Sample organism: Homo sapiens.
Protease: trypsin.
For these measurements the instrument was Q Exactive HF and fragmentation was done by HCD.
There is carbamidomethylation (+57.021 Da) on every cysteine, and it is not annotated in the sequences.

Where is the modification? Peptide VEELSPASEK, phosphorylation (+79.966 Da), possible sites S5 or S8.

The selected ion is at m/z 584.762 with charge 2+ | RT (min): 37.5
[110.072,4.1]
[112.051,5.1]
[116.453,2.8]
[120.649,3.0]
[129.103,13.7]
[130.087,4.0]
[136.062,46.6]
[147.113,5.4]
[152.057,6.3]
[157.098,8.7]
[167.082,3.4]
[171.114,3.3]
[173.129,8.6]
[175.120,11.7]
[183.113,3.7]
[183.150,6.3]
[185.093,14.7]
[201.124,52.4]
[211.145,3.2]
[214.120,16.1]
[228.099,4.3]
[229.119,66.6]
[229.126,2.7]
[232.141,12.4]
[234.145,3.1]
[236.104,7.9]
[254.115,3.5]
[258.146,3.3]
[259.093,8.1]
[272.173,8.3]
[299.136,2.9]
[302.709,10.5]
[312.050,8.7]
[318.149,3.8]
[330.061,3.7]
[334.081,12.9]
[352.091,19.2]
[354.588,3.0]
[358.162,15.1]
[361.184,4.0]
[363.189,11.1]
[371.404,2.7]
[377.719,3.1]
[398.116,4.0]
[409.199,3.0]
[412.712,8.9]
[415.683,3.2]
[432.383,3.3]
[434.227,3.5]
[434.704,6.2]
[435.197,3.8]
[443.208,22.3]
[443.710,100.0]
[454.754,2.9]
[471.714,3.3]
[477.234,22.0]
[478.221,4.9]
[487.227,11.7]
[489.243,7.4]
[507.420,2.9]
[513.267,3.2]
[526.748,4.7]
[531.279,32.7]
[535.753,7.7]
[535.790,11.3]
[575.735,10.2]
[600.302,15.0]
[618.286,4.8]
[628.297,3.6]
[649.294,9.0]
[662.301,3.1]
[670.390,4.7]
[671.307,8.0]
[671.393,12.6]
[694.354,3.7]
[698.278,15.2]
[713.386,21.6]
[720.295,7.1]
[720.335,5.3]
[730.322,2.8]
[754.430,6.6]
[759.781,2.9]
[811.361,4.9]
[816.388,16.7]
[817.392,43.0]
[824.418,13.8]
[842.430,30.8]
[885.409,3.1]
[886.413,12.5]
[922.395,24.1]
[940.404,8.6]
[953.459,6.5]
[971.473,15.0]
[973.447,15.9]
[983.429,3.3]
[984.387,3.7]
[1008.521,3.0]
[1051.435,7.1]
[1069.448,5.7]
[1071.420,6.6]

The modification is assigned to S5: VEELS[Phospho]PASEK. S5, not S8, is consistent with y3 at 363.189, y4 at 434.227 and y5 at 531.279.

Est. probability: 0.99
Matched peaks: 147.113 -> y1, 363.189 -> y3, 434.227 -> y4, 531.279 -> y5, 698.278 -> y6, 811.361 -> y7, 940.404 -> y8, 1069.448 -> y9, 229.119 -> b2, 358.162 -> b3, 129.103 -> y1-H2O, 130.087 -> y1-NH3, 258.146 -> y2-H2O, 513.267 -> y5-H2O, 600.302 -> y6-H3PO4, 713.386 -> y7-H3PO4, 842.430 -> y8-H3PO4, 922.395 -> y8-H2O, 971.473 -> y9-H3PO4, 1051.435 -> y9-H2O, 201.124 -> a2